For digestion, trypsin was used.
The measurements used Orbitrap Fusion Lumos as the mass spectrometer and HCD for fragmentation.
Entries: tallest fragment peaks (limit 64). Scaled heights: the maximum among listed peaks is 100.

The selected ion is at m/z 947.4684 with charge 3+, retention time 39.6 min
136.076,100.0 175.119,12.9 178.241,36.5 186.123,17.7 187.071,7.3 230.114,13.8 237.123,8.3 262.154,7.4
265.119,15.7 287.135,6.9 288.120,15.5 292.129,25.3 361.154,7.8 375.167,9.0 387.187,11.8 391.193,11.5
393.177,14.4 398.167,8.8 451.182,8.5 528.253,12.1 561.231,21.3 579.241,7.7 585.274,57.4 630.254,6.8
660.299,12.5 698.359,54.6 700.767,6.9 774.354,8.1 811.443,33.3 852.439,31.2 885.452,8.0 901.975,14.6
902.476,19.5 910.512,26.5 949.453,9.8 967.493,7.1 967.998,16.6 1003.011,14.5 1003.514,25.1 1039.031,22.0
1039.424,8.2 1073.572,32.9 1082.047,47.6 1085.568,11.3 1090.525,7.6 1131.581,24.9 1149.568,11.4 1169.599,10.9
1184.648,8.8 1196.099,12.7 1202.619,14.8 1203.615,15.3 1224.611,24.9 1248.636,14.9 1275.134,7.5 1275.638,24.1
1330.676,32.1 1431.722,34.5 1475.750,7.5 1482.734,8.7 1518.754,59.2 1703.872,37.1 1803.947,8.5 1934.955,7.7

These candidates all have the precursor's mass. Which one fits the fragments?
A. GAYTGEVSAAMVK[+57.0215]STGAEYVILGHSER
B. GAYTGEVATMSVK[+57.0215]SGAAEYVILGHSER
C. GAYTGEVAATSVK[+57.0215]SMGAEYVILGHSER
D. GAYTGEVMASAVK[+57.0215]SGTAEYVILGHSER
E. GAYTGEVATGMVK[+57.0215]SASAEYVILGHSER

A. Matches (b and y ions) = 25 for A, 17 for B, 18 for C, 22 for D and 23 for E.

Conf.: 90%
Fragment assignments:
136.076,immonium Y
175.119,y1
187.071,int. GE
230.114,int. SAA
237.123,int. YT-CO
265.119,int. YT
287.135,y2-NH3
288.120,int. TGE
292.129,b3
361.154,int. SAAM
375.167,b4-H2O
387.187,int. TGEV
391.193,y3
393.177,b4
451.182,int. YTGE
528.253,y4
561.231,b6-H2O
579.241,b6
585.274,y5
660.299,b7-H2O
698.359,y6
811.443,y7
852.439,y15(2+)
901.975,y16(2+)
902.476,y16(2+) iso1
910.512,y8
967.493,y17(2+)
1003.011,y18(2+)
1003.514,y18(2+) iso1
1073.572,y9
1082.047,y20(2+)
1131.581,y21(2+)
1196.099,y22(2+)
1202.619,y10
1203.615,y10 iso1
1224.611,y23(2+)
1275.134,y24(2+)
1330.676,y12
1431.722,y13
1518.754,y14
1703.872,y15